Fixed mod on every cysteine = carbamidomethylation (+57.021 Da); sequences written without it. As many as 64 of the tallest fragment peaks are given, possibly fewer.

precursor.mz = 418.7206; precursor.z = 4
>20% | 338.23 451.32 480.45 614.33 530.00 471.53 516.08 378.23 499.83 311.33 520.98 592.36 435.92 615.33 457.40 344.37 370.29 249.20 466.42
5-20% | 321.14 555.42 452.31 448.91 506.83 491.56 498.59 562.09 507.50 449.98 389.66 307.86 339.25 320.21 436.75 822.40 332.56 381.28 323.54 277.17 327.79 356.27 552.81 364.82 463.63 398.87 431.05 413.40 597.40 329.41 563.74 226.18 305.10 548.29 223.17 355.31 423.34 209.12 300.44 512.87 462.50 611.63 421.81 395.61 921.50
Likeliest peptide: HARKESYSVYIYR [very high, 99%]
Modifications: none; Molecular formula: C76H114N22O21; Bond coverage: 6 of 12; Neutral mass: 1670.853 Da; Residues whose order the peaks leave open: H1-A2, R3-S6, Y7-S8, Y12-R13
Fragment annotation: b2 = 209.12 | y3^2+ = 226.18 | y4^2+ = 307.86 | y2-18 = 320.21 | y2 = 338.23 | b6^2+ = 355.31 | y3 = 451.32 | y3 13C = 452.31 | b8-18^2+ = 471.53 | b8^2+ = 480.45 | b9-18^2+ = 520.98 | b9^2+ = 530.00 | y4-17 = 597.40 | b10^2+ = 611.63 | y4 = 614.33 | y4 13C = 615.33

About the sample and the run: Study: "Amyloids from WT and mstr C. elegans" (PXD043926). The sample under study is from Caenorhabditis elegans. Sample details: strain: N2; genotype: wild type; material: whole worms; time: young adult; extract: amyloid enrichment (water-recovered, NaCl-precipitated insoluble fraction). The proteins had been digested by trypsin. Instrument used: Orbitrap Fusion Lumos. Fragmentation used: HCD. Low-resolution MS/MS; allow 0.5 m/z on fragment masses.